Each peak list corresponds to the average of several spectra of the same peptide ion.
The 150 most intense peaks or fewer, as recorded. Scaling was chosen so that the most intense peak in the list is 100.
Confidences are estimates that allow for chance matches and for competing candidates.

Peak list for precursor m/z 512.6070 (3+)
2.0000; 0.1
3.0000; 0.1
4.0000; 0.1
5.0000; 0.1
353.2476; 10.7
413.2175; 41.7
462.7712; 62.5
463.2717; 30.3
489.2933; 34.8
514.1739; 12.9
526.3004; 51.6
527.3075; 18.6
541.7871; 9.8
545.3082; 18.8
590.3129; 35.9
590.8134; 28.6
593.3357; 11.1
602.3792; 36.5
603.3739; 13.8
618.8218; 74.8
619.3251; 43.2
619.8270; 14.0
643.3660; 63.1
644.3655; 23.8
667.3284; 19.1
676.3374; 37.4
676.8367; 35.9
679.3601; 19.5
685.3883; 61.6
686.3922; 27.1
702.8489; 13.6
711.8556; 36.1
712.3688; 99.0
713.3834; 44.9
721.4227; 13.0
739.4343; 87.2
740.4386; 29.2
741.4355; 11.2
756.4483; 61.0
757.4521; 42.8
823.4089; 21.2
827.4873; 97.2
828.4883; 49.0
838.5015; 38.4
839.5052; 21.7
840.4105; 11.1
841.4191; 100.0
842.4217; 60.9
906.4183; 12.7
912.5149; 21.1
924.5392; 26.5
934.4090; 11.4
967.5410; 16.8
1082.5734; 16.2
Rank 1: IADGPDEVHLGTIAK
Confidence: very high
Other candidates: nothing close
Mods: none
Molecular formula: C67H110N18O23
Calculated mass: 1534.7991 Da
Backbone bonds with an ion: 10 of 14
Assigned peaks:
489.29 → y5
541.79 → y10^2+
590.31 → y11^2+
590.81 → y11^2+ isotope
602.38 → y6
603.37 → y6 isotope
618.82 → y12^2+
619.33 → y12^2+ isotope
619.83 → y12^2+ 2nd isotope
667.33 → y13-H2O^2+
676.34 → y13^2+
676.84 → y13^2+ isotope
702.85 → y14-H2O^2+
711.86 → y14^2+
721.42 → y7-H2O
739.43 → y7
740.44 → y7 isotope
741.44 → y7 2nd isotope
838.50 → y8
839.51 → y8 isotope
906.42 → a9
934.41 → b9
967.54 → y9
1082.57 → y10

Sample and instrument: The specimen is from Zea mays. How were the ions fragmented? By CID.